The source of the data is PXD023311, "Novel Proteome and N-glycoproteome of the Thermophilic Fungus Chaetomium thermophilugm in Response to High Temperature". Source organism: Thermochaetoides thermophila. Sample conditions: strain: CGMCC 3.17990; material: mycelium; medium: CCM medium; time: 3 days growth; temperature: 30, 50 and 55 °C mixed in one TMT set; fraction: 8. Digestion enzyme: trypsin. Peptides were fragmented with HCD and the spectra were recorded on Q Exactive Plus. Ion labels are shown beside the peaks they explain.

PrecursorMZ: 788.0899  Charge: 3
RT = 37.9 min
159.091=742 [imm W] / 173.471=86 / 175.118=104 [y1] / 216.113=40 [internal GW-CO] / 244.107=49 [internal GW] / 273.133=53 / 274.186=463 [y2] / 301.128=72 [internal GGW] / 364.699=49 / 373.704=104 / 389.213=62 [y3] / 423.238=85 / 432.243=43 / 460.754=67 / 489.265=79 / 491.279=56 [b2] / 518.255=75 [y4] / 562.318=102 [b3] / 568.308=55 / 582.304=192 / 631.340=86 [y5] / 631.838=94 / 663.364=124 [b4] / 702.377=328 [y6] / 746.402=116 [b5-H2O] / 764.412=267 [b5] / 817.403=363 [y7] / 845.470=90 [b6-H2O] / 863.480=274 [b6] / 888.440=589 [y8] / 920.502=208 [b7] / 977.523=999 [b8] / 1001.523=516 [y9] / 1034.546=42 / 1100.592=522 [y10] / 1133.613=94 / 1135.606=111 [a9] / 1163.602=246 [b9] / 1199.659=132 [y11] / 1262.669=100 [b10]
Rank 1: [TMT6plex]-NFATTVGGWVVLADALEDVR - confident
Modifications: a TMT 6/10/11-plex tag on the N-terminus; Elemental formula: C104[13C]4H169N26[15N]O32; Calculated mass: 2361.2532 Da; Precursor error: -2.2 ppm; Backbone bonds with an ion: 18 of 19; Source protein: Fumarylacetoacetase (CTHT_0044780, G0S971); Observed mass: 2361.248 Da; Stretches of unproven order: N1-F2